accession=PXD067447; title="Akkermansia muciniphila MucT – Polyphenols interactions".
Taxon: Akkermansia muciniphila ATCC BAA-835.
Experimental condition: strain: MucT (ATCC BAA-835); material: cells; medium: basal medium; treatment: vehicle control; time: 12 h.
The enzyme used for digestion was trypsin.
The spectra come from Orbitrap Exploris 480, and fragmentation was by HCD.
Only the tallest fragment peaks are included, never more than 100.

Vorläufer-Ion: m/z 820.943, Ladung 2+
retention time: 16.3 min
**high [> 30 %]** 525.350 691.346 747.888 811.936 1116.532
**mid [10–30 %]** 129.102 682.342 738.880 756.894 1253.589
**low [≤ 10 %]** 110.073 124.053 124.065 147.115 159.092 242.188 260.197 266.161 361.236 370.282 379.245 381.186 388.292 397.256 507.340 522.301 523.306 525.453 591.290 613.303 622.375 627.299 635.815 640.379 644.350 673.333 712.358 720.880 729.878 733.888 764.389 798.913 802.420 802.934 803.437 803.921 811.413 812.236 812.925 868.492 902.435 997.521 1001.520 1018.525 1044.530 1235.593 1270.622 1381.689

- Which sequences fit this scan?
  LSWTREEVDHKLK 0.99

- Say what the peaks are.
  147.115 (y1); 260.197 (y2); 388.292 (y3); 525.350 (y4); 640.379 (y5); 868.492 (y7); 720.880 (y11++); 644.350 (b5); 902.435 (b7); 1116.532 (b9); 1253.589 (b10); 627.299 (b10++); 1381.689 (b11); 691.346 (b11++); 747.888 (b12++); 129.102 (y1-H2O); 242.188 (y2-H2O); 370.282 (y3-H2O); 507.340 (y4-H2O); 682.342 (b11-H2O++); 738.880 (b12-H2O++); 811.936 (parent-H2O++); 266.161 (int(HK)); 379.245 (int(HKL)); 381.186 (int(DHK)); 110.073 (immonium H); 159.092 (immonium W)